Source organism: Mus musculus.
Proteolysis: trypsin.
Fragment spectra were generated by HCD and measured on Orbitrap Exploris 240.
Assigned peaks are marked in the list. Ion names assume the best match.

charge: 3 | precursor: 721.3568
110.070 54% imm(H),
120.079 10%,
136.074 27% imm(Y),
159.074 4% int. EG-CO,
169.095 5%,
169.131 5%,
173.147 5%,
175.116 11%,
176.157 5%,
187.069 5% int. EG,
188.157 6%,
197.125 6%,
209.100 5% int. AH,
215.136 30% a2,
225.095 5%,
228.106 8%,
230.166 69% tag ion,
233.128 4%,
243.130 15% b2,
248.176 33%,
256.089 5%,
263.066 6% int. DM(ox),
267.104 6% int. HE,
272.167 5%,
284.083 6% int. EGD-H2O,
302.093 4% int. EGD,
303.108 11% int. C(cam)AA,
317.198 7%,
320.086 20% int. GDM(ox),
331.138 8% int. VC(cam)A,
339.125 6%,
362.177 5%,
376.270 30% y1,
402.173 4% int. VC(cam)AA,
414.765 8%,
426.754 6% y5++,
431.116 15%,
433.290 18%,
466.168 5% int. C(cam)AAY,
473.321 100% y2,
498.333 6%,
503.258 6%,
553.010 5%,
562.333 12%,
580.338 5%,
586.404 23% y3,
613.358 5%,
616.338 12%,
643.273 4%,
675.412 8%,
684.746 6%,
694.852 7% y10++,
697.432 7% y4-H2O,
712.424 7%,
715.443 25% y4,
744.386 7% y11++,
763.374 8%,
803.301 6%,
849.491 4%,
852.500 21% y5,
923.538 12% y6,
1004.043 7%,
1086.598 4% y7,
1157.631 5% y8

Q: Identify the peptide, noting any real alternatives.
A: IEGDM(ox)IVC(cam)AAYAHELPK(tmt)
Probability: 99%
Other candidates: none found

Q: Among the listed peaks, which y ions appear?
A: y1, y2, y3, y4, y5, y6, y7, y8, y10 and y11.

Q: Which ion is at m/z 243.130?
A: That's b2 at m/z 243.130, in other words the first 2 residues (IE), charge 1+.

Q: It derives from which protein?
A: Large ribosomal subunit protein uL18 (Rpl5, P47962), residues 69 to 85.

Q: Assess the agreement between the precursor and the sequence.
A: The computed m/z is 721.3656; the error is therefore -12.2 ppm.